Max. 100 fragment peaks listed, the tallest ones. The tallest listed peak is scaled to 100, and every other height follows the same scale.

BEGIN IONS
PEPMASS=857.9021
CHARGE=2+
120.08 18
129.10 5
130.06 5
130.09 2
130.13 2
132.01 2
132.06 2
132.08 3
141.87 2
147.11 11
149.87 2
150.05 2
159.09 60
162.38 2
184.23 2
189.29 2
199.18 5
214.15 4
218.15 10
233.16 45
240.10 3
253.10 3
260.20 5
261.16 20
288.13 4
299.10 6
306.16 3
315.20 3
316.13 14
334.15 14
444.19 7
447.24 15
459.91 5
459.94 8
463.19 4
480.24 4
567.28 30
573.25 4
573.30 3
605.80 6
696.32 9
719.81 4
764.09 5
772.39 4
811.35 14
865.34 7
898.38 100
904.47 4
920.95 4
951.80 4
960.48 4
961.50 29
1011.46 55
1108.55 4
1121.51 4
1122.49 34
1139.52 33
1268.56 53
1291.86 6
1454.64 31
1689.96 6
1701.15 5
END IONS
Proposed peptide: IFWEQISDESFDAK
Probability: 99%
Modifications: none; Theoretical neutral mass: 1713.7886 Da; Share of listed intensity explained: 78%; Bond coverage: 11 of 13; Residues whose order the peaks leave open: I1-F2, F11-D12
Matched peaks: {"120.08": "F immonium", "129.10": "y1-H2O", "130.09": "y1-NH3", "147.11": "y1", "159.09": "W immonium", "218.15": "y2", "233.16": "a2", "261.16": "b2", "288.13": "int WE-CO", "306.16": "int FW-CO", "316.13": "int WE", "334.15": "int FW", "444.19": "int WEQ", "447.24": "b3", "463.19": "int FWE", "480.24": "y4", "567.28": "y5", "696.32": "y6", "811.35": "y7", "898.38": "y8", "1011.46": "y9", "1121.51": "y10-H2O", "1122.49": "y10-NH3", "1139.52": "y10", "1268.56": "y11", "1454.64": "y12"}

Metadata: Derived from Arabidopsis thaliana. Co-immunoprecipitation with anti-YFP beads coupled to shotgun proteomics was used to identify proteins bound to the plastid protein MKIP1 in Arabidopsis lines expressing MKIP1-YFP, with untransformed wild-type (Col-0) plants as controls. Three independent experiments with multiple replicate plants were analysed separately. Experimental condition: strain: Col-0; extract: anti-YFP co-immunoprecipitate. Digestion was done with trypsin. Instrument = Q Exactive. Fragment m/z values are singly charged equivalents where a charge could be assigned, and as recorded otherwise.